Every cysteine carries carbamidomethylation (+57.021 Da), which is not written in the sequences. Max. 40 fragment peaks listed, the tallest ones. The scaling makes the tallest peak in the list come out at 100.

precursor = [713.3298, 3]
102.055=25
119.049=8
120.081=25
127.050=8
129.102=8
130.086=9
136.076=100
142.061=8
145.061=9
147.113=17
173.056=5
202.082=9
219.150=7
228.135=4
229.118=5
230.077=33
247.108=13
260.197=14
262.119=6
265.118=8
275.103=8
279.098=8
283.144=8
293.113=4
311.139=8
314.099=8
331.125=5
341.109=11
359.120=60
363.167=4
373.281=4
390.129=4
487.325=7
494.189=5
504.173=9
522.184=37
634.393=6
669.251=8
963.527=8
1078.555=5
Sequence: (carb)-EGEYFVEYDGGNTFNILK
Reliability: 90%
Other candidates: n/a
Modifications: carbamylation on the N-terminus
Theoretical neutral mass: 2136.9640 Da
Error: +1.7 ppm
Intensity explained: 90%
Bonds covered: 12 of 17
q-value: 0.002
Protein: Alpha-2u globulin (Q9JJI0)
Taxon: Rattus norvegicus
Order not fixed by the main ion series: V6-Y8, G10-T13
Labelled peaks:
136.076  Imm-Y
359.120  b3
522.184  b4
230.077  b2
102.055  Imm-E
120.081  Imm-F
147.113  y1
260.197  y2
341.109  b3-H2O
145.061  a1
202.082  a2
130.086  y1-NH3
504.173  b4-H2O
669.251  b5
265.118  internal EY-CO
311.139  internal YF
275.103  internal EY-H2O
963.527  y9
129.102  y1-H2O
283.144  internal YF-CO
279.098  internal YD
487.325  y4
262.119  internal FN
634.393  y5
229.118  internal VE
331.125  a3
173.056  b1
1078.555  y10
494.189  a4
373.281  y3
293.113  internal EY
363.167  internal NTF
228.135  internal NI

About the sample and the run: Organism: Rattus norvegicus. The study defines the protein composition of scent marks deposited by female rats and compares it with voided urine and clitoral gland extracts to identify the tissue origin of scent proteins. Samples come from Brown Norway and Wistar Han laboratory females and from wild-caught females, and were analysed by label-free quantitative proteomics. Sample conditions: method: nanoLC-MS/MS, data-dependent acquisition, label-free. The enzyme used for digestion was trypsin.